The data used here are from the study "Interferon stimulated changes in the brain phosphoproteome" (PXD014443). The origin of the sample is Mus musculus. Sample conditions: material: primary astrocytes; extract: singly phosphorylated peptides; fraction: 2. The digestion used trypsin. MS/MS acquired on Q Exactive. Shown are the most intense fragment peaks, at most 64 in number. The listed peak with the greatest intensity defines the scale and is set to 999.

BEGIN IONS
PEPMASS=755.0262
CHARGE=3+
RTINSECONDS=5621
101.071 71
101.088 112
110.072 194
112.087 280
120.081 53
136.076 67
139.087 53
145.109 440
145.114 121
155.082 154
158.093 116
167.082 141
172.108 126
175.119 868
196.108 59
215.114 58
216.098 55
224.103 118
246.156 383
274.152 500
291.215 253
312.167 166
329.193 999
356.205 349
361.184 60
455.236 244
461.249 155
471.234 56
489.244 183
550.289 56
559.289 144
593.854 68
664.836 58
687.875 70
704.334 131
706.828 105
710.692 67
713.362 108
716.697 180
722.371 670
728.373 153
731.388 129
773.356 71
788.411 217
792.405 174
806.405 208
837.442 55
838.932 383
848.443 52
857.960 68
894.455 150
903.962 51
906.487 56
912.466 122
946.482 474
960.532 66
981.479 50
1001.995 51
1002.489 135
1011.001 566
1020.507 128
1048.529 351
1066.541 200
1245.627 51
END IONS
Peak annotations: 175.119 (y1); 329.193 (y3); 274.152 (b1); 361.184 (b2); 489.244 (b3); 704.334 (b5); 559.289 (b9(2+)); 664.836 (b12(2+)); 713.362 (b13(2+)); 806.405 (b14(2+)); 158.093 (y1-17); 215.114 (y2-17); 312.167 (y3-17); 455.236 (y5-98); 837.442 (y8-98); 894.455 (y9-98); 1048.529 (y11-98); 687.875 (y14-98(2+)); 731.388 (y15-98(2+)); 788.411 (y16-98(2+)); 838.932 (y17-98(2+)); 946.482 (y19-98(2+)); 471.234 (b3-18); 773.356 (b6-18); 550.289 (b9-18(2+)); 246.156 (a1); 461.249 (a3); 722.371 (precursor-98(3+)); 155.082 (int(PG)); 216.098 (int(SQ)); 101.071 (imm. Q); 112.087 (imm. R-17); 145.109 (whole tag)
Candidates, best first:
  (itraq4)-ESQTNSLGRPGGPWVGS(ph)PGR (99%)
Mods: an iTRAQ 4-plex tag on the N-terminus and phosphorylation on S17; Share of listed intensity explained: 67%; Backbone bonds with an ion: 10 of 19; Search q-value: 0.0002; Protein: Rho guanine nucleotide exchange factor 25 (Arhgef25, Q9CWR0); Position in protein: 524-543; Precursor neutral mass: 2262.057 Da; Residues the ladder does not order: T4-N5, S6-R9, P10-G12, V15-S17, P18-G19